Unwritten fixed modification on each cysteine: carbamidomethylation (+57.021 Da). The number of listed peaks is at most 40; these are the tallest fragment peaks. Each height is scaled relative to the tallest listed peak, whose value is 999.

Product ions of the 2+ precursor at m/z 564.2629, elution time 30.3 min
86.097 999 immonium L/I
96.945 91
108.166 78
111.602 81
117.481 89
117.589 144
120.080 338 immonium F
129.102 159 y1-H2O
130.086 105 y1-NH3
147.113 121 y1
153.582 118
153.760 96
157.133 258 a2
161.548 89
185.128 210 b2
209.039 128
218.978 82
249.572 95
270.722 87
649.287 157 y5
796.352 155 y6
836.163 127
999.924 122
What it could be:
#1 IAM[+15.9949]FCNVEK, probability 99%
PTMs: oxidation on M3 | Formula: C48H78N12O15S2 | Explained intensity: 64% | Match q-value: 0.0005 | Source protein: CTP synthase (pyrG, A0A0K2GFH0) | Measured neutral mass: 1126.511 Da

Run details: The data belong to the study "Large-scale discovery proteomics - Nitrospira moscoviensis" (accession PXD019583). Sample species: Nitrospira moscoviensis. Conditions of this sample: run type: fraction series; strain: M-1; genome: NZ_CP011801.1; material: cells; medium: NOB mineral salts medium with nitrite; setting: membrane bioreactor, steady state; extract: soluble protein fraction, high pH reversed-phase fractionated; fraction: high pH fraction 5. The peptides come from proteins digested with trypsin. The mass spectrometer used for acquisition was Q Exactive.